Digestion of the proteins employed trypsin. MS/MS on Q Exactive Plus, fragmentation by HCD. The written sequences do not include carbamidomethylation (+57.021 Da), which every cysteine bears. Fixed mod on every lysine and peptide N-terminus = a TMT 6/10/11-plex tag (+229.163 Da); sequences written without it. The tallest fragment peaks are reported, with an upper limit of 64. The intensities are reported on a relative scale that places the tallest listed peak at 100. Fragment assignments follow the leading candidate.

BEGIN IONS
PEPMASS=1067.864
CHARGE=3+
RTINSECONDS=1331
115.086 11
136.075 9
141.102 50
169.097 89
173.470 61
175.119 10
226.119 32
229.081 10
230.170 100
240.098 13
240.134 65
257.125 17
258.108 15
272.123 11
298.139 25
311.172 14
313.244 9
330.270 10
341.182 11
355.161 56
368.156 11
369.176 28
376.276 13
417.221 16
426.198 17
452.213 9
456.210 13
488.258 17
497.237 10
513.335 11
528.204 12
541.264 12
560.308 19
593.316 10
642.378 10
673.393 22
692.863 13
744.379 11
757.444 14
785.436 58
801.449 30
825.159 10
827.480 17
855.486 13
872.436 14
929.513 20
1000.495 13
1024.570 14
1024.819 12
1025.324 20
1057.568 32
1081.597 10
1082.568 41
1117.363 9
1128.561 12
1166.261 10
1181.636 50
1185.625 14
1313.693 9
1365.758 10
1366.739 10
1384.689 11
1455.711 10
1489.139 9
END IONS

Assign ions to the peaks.
230.170 intact tag, 1057.568 b7, 801.449 b5, 673.393 b4, 929.513 b6, 560.308 b3, 488.258 y5, 257.125 internal-QAG, 417.221 y4, 872.436 y8, 1185.625 b8, 1000.495 y9, 1128.561 y10, 744.379 y7, 1384.689 y12, 1455.711 y13, 175.119 y1, 136.075 Y immonium, 1313.693 b9

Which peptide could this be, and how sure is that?
* QAMLQQQQQAYQAAQQQQQQQAGGQR [99%]

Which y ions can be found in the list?
y1, y4, y5, y7, y8, y9, y10, y12 and y13.

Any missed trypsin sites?
None were missed.